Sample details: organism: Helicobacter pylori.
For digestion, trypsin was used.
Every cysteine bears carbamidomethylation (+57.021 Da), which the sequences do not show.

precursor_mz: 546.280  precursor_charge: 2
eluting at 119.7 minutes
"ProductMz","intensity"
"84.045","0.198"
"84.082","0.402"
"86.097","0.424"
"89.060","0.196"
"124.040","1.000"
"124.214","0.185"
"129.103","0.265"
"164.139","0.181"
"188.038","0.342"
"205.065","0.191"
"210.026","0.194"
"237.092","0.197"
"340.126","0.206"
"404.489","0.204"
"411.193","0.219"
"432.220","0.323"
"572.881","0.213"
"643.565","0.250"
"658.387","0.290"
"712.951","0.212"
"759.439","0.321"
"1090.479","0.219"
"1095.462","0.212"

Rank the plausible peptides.
GM(ox)QTIIQER
Chance of being right: 0.99

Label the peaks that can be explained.
immonium L/I 86.097; y3 432.220; y6 759.439; y5 658.387; immonium E-H2O 84.045; b2 205.065